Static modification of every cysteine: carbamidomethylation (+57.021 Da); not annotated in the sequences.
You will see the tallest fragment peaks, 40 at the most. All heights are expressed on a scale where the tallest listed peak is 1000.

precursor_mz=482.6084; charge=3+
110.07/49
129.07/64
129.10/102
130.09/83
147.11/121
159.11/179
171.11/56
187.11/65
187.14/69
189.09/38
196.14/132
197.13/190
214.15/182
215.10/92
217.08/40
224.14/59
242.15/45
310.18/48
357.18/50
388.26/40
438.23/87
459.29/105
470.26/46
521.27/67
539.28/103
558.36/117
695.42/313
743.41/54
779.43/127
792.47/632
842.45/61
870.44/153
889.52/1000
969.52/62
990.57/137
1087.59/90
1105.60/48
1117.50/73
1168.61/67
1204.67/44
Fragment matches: {"immonium H": 110.07, "internal AG": 129.07, "y1-18": 129.10, "y1-17": 130.09, "y1": 147.11, "y3^2+": 159.11, "internal VA": 171.11, "internal VD-28": 187.11, "internal DT-28": 189.09, "a2": 214.15, "internal VD": 215.10, "internal DT": 217.08, "b2-18": 224.14, "b2": 242.15, "y4": 388.26, "b4-18": 438.23, "y5": 459.29, "b10-17^2+": 521.27, "b5-18": 539.28, "y6": 558.36, "y7": 695.42, "y8": 792.47, "b8-18": 870.44, "y9": 889.52, "b9-18": 969.52, "y10": 990.57, "y11-18": 1087.59, "y11": 1105.60, "b12-18": 1168.61, "y12": 1204.67}
Putative peptide: QIVDTPPHVAAGLK
Est. probability: 99%
Monoisotopic mass: 1444.8038 Da; Intensity explained: 83%; Bond coverage: 11 of 13; Precursor neutral mass: 1444.803 Da

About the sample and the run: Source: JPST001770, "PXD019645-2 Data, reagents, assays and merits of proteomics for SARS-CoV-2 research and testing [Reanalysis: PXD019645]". The proteins were cleaved with trypsin. The instrument was Orbitrap Fusion Lumos.